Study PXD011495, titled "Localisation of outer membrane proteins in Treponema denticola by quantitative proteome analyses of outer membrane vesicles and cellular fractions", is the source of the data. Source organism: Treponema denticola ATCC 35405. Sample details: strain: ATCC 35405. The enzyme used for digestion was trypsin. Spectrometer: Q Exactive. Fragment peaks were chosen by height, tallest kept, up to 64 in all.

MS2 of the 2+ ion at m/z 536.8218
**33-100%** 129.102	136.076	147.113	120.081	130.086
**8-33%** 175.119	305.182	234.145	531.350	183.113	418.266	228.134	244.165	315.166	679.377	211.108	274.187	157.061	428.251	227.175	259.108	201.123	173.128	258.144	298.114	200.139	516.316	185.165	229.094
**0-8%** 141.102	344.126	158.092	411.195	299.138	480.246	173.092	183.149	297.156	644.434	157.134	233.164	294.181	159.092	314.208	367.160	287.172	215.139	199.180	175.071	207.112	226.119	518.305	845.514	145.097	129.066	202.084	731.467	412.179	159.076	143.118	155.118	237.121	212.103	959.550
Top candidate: INNSILLASK (confidence 99%)
Chemical formula: C47H85N13O15
Error: +0.2 ppm
Share of listed intensity explained: 44%
Bonds covered: 9 of 9
Protein: YD repeat protein (TDE_1558, Q73MF0)
Taxon: Treponema denticola
Neutral mass: 1071.629 Da
Peak assignments:
y1-H2O	129.102
y1	147.113
y1-NH3	130.086
y3	305.182
y2	234.145
y5	531.350
y4	418.266
b2	228.134
int NSI	315.166
b2-NH3	211.108
int NSIL	428.251
a2	200.139
b4-H2O	411.195
int NSI-H2O	297.156
y6	644.434
y6-NH3++	314.208
y3-H2O	287.172
y8	845.514
y7	731.467
b4-NH3	412.179
y9	959.550